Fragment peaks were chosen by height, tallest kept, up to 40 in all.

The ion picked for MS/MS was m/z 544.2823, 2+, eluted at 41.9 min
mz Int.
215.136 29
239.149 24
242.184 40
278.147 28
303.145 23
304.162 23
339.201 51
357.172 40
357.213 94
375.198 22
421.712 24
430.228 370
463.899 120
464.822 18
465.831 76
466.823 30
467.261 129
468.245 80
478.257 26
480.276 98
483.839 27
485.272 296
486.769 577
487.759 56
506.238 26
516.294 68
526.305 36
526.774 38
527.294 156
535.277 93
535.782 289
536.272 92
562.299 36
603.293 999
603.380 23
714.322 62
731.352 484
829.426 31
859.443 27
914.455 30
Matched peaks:
304.16  y2+ +ER
375.20  y3+ +A
506.24  y4+ +M
603.29  y5+ +P
731.35  y6+ +Q
859.44  y7+ +K
430.23  y7++
486.77  y8++ +L
357.21  b3+ +DLK
485.27  b4+ +Q
714.32  y6-NH3+
357.17  y6-H2O++
421.71  y7-NH3++
478.26  y8-NH3++
339.20  b3-H2O+
467.26  b4-H2O+
468.25  b4-NH3+
535.28  precursor-H2O++
242.18  internal LK
Match: DLKQPMAER 99%
Modified residues: none; Formula: C45H78N14O15S; Calculated mass: 1086.5492 Da; Matched intensity: 72%; Bond coverage: 7 of 8; Taxon: Homo sapiens; Neutral mass: 1086.550 Da; Order taken from the database: E8-R9

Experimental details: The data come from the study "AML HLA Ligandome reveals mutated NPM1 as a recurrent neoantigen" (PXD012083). Taxonomy: Homo sapiens. Recorded for this sample: material: peripheral blood mononuclear cells; clinical group: acute myeloid leukemia; extract: HLA-bound peptides (immunoprecipitation). Take into account that no protease digestion was applied to these peptides. Peptide fragmentation: CID.